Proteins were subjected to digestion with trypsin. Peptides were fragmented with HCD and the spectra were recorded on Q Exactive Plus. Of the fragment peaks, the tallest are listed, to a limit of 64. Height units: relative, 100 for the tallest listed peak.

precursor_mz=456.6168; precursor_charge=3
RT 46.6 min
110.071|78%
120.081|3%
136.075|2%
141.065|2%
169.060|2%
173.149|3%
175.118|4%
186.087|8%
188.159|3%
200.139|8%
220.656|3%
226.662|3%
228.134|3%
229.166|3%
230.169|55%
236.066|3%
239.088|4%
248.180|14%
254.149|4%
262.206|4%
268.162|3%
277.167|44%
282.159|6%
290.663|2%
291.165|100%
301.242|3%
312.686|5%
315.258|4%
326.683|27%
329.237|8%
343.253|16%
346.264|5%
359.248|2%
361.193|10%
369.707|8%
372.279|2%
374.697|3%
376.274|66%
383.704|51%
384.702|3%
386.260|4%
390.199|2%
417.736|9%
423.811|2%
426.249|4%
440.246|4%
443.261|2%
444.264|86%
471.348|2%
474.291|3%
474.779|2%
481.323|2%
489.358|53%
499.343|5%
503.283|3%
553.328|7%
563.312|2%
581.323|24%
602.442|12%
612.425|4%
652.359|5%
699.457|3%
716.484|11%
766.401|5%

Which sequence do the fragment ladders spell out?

In neutral form, the 3+ precursor at m/z 456.6168 has a mass of 1366.829 Da.

The y series is read from the C-terminus and starts from water plus a proton (19.018):
y1 376.274: +357.256 = K(+229.16)
y2 489.358: +113.084 = L/I
y3 602.442: +113.084 = L/I
y4 716.484: +114.042 = N
From the last y ion to the intact peptide (MH+): 651.35 = a gap, not read here

From a start of one proton (1.007), the b ions read from the N-terminal end:
b1 329.237: +328.230 = V with the terminal +229.16
b2 444.264: +115.027 = D
b3 581.323: +137.059 = H
b4 652.359: +71.036 = A
b5 766.401: +114.042 = N
From the final b ion to the full peptide (MH+, water subtracted): 583.42 = a gap, not read here

Peptide: (+229.16)-VDHANIIK(+229.16) | calculated mass: 1366.834 Da. Caveat: nothing in these steps tells L from I.

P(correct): 0.99
Peaks accounted for: [(291.165, "b3++"), (444.264, "b2"), (110.071, "Imm-H"), (376.274, "y1"), (230.169, "cleaved tag"), (489.358, "y2"), (383.704, "b5++"), (326.683, "b4++"), (581.323, "b3"), (602.442, "y3"), (716.484, "y4"), (200.139, "internal NI-CO"), (186.087, "internal AN"), (329.237, "b1"), (553.328, "a3"), (282.159, "b3-H2O++"), (652.359, "b4"), (766.401, "b5"), (426.249, "b2-H2O"), (440.246, "b6++"), (228.134, "internal NI"), (374.697, "b5-H2O++"), (699.457, "y4-NH3"), (301.242, "a1"), (471.348, "y2-H2O"), (563.312, "b3-H2O"), (359.248, "y1-NH3")]